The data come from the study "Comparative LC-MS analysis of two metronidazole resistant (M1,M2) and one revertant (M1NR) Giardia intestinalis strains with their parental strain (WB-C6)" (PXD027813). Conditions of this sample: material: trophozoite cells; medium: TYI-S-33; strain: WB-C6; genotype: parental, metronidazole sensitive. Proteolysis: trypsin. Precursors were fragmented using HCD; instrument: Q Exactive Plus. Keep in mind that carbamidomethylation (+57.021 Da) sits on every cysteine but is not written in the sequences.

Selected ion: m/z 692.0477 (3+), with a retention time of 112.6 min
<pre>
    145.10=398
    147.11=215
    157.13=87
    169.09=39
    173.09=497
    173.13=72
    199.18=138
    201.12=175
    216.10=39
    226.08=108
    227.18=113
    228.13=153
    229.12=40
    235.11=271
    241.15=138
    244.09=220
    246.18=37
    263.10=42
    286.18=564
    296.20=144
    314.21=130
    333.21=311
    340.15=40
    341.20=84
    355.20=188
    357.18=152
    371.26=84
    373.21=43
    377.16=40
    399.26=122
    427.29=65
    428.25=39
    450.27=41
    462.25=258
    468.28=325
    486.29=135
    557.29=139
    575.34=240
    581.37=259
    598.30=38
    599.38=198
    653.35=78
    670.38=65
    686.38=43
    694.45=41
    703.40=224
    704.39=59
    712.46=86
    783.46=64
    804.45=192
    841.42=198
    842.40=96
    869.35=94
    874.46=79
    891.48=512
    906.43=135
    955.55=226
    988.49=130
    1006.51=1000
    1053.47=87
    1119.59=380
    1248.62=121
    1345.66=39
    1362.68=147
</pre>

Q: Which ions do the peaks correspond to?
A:
147.11  y1+ +K
246.18  y2+ +V
333.21  y3+ +S
462.25  y4+ +E
575.34  y5+ +L
703.40  y6+ +Q
804.45  y7+ +T
891.48  y8+ +S
1006.51  y9+ +D
1119.59  y10+ +L
1248.62  y11+ +E
1362.68  y12+ +N
173.09  b2+ +TA
286.18  b3+ +I
399.26  b4+ +I
486.29  b5+ +S
599.38  b6+ +L
712.46  b7+ +L
955.55  b9+ +NE
988.49  y9-H2O+
1345.66  y12-NH3+
468.28  b5-H2O+
581.37  b6-H2O+
694.45  b7-H2O+
145.10  a2+
371.26  a4+
686.38  precursor-NH3+++
173.13  internal IS-CO
199.18  internal II-CO
201.12  internal IS
216.10  internal NE-CO
226.08  internal NE-H2O
227.18  internal II
228.13  internal LN
229.12  internal LD
244.09  internal NE
296.20  internal IIS-H2O
314.21  internal IIS
357.18  internal LNE
427.29  internal IISL
428.25  internal SLLN

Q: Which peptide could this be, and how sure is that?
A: TAIISLLNELDSTQLESVK
Certainty: 99%

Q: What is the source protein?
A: Leucine rich repeat protein (GL50803_0016891, A8BG80, Giardia intestinalis), residues 233 to 251.

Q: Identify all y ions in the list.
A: y1, y2, y3, y4, y5, y6, y7, y8, y9, y10, y11 and y12.